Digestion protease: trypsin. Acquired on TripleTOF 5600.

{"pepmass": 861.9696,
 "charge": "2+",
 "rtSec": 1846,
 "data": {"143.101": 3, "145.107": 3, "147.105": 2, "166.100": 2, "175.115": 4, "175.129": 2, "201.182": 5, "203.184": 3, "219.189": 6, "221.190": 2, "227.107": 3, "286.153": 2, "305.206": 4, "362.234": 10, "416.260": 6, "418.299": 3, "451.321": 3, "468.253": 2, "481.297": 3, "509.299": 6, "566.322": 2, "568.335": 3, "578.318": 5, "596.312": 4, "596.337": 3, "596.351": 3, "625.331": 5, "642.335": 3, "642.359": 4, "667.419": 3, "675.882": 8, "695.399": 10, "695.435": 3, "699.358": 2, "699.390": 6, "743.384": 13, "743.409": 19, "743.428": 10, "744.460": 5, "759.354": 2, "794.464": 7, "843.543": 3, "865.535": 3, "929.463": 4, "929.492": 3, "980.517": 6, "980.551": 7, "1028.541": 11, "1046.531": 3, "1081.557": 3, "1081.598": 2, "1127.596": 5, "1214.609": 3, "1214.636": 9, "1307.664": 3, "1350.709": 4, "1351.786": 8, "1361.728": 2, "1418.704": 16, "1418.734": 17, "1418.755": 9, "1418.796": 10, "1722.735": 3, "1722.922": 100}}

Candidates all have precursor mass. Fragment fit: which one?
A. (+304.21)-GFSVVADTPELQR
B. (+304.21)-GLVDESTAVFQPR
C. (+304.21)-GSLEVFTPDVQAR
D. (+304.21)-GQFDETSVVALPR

Result: A, (+304.21)-GFSVVADTPELQR. Totals of matched b and y ions: 16 for A, 2 for B, 2 for C and 2 for D.

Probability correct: 0.99
Ion assignments: 286.153 y2-17, 362.234 b1, 416.260 y3, 509.299 b2, 568.335 a3, 578.318 b3-18, 596.337 b3, 625.331 y5-17, 642.359 y5, 695.399 b4, 743.409 y6, 794.464 b5, 929.463 y8, 980.551 b7, 1028.541 y9, 1081.598 b8, 1127.596 y10, 1214.636 y11, 1307.664 b10, 1361.728 y12, 1722.922 parent